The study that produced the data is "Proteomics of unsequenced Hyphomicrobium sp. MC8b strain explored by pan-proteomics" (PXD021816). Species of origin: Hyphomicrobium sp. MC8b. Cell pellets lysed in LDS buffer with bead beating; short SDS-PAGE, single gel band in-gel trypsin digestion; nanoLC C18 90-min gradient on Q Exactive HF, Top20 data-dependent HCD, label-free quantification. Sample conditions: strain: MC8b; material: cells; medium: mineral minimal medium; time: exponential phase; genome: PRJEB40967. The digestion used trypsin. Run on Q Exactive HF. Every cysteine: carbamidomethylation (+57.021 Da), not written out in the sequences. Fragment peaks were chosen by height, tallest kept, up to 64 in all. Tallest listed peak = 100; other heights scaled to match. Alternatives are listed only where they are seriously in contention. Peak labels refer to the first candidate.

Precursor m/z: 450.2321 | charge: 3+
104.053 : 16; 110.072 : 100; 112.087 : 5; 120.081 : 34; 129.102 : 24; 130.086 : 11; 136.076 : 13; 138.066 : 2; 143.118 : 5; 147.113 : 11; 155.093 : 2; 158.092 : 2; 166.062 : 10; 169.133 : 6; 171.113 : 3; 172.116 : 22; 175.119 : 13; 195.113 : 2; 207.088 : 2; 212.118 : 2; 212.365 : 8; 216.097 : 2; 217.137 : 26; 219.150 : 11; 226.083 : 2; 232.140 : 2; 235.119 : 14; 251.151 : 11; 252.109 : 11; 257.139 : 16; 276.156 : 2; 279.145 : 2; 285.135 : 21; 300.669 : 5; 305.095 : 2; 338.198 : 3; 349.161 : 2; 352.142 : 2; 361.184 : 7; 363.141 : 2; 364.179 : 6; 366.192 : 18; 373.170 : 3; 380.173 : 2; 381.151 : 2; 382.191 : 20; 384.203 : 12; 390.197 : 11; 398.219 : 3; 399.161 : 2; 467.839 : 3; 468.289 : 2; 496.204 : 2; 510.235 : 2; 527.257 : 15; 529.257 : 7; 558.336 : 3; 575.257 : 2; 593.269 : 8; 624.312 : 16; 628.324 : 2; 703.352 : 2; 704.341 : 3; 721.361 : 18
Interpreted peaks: 147.113 y1 | 276.156 y2 | 390.197 y3 | 527.257 y4 | 624.312 y5 | 721.361 y6 | 361.184 y6++ | 382.191 b3 | 529.257 b4 | 628.324 b5 | 129.102 y1-H2O | 130.086 y1-NH3 | 373.170 y3-NH3 | 510.235 y4-NH3 | 703.352 y6-H2O | 704.341 y6-NH3 | 364.179 b3-H2O | 593.269 b10-NH3++ | 217.137 a2 | 195.113 PP internal | 235.119 PH internal | 251.151 IH internal | 252.109 HN internal | 257.139 HF-CO internal | 285.135 HF internal | 349.161 PHN internal | 363.141 HNE-H2O internal | 381.151 HNE internal | 384.203 HFV internal | 398.219 IHF internal | 575.257 PPHNE internal | 104.053 M immonium | 110.072 H immonium | 120.081 F immonium
Call: MIHFVPPHNEK
Conf.: 0.99
Modified residues: none
Calculated monoisotopic mass: 1347.6758 Da
Precursor mass error: -1.0 ppm
Matched intensity: 74%
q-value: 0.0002